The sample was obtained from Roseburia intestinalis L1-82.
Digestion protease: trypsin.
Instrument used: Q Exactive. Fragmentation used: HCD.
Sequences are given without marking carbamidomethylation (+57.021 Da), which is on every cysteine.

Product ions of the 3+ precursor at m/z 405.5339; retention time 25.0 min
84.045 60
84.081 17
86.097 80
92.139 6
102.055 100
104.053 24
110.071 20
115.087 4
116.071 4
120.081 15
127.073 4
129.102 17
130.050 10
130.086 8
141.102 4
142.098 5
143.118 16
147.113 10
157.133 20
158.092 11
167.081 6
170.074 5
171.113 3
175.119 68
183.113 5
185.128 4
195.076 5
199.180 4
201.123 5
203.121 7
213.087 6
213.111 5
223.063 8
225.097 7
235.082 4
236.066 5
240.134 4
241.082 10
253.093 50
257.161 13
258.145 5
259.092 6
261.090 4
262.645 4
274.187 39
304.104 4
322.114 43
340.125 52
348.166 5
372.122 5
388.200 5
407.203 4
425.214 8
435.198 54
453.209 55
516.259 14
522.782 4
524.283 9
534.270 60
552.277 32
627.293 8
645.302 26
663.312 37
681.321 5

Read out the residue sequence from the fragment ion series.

The precursor is at m/z 405.5339, its charge is 3+, and its neutral mass is 1213.580 Da.

y ladder, read from the C-terminal end, beginning with water plus a proton (19.018):
y1 175.119: +156.101 = R
y2 274.187: +99.068 = V
y4 534.270: +260.083 = possibly E + M
y5 663.312: +129.042 = E
MH+ exceeds the last y ion by 551.28, corresponding to a stretch of undetermined residues

b-ion series, N-terminus onward, starting at 1.007 (a proton):
b2 253.093: +252.086 = possibly D + H
b3 340.125: +87.032 = S
b4 453.209: +113.084 = L/I
b5 552.277: +99.068 = V
b6 681.321: +129.044 = E

Partial sequence: <252.086>SLVE<260.083>VR. Any L could be I.

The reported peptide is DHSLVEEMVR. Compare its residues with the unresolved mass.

DH accounts for the 252.086 gap (calc. 252.086).
EM accounts for the 260.083 gap (calc. 260.083).
The whole peptide comes to 1213.576 Da, against 1213.580 measured.

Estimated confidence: 99%
Annotated peaks:
m/z 102.055: imm. E
m/z 86.097: imm. L/I
m/z 175.119: y1
m/z 84.045: imm. E-H2O
m/z 534.270: y4
m/z 453.209: b4
m/z 435.198: b4-H2O
m/z 340.125: b3
m/z 253.093: b2
m/z 322.114: b3-H2O
m/z 274.187: y2
m/z 663.312: y5
m/z 552.277: b5
m/z 645.302: y5-H2O
m/z 104.053: imm. M
m/z 110.071: imm. H
m/z 516.259: y4-H2O
m/z 257.161: y2-NH3
m/z 158.092: y1-NH3
m/z 241.082: int EE-H2O
m/z 524.283: a5
m/z 425.214: a4
m/z 225.097: a2
m/z 259.092: int EE
m/z 681.321: b6
m/z 183.113: int SL-H2O
m/z 201.123: int SL
m/z 388.200: y3-NH3
m/z 261.090: int EM
m/z 235.082: b2-H2O